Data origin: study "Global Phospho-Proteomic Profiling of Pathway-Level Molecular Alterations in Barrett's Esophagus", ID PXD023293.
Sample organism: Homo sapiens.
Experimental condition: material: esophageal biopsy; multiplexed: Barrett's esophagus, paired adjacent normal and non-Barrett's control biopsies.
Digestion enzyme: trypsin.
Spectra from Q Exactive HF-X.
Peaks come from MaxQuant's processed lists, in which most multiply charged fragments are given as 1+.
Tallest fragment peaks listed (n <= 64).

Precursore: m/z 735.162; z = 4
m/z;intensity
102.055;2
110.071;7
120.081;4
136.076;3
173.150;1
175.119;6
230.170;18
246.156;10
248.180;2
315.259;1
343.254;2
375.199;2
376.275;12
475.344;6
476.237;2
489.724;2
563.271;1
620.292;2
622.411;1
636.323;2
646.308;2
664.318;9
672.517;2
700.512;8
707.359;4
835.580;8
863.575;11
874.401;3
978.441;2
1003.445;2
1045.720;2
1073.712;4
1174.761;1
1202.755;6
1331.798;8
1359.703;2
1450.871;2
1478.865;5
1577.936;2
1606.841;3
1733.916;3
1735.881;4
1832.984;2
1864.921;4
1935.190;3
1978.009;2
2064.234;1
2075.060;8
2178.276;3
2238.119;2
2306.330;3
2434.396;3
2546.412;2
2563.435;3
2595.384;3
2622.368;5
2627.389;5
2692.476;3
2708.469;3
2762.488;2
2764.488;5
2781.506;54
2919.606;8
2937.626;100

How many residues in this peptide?
Number of residues: 18.

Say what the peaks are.
175.119 [y1]; 246.156 [y2]; 375.199 [y3]; 874.401 [y7]; 1003.445 [y8]; 1606.841 [y11]; 1735.881 [y12]; 1864.921 [y13]; 1978.009 [y14]; 2075.060 [y15]; 2238.119 [y16]; 2595.384 [y17]; 343.254 [b1]; 700.512 [b2]; 863.575 [b3]; 1073.712 [b5]; 1202.755 [b6]; 1331.798 [b7]; 1478.865 [b8]; 1577.936 [b9]; 1935.190 [b10]; 2064.234 [b11]; 2178.276 [b12]; 2306.330 [b13]; 2434.396 [b14]; 2563.435 [b15]; 2692.476 [b16]; 2546.412 [b15-NH3]; 315.259 [a1]; 672.517 [a2]; 835.580 [a3]; 1045.720 [a5]; 1174.761 [a6]; 1450.871 [a8]; 2937.626 [precursor]; 102.055 [imm. E]; 120.081 [imm. F]; 136.076 [imm. Y]; 230.170 [cleaved tag]

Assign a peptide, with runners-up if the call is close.
[TMT6plex]-LK[TMT6plex]YPLEEFVK[TMT6plex]ENQQEEAR
Posterior probability: 99%

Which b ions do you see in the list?
b1, b2, b3, b5, b6, b7, b8, b9, b10, b11, b12, b13, b14, b15 and b16.

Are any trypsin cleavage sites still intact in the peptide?
Yes: after K2 and K10 (2 in all).

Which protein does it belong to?
4-aminobutyrate aminotransferase, mitochondrial (ABAT, P80404), residues 251 to 268.

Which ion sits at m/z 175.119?
The identity of the m/z 175.119 peak is y1: the last residue (R), charge 1+.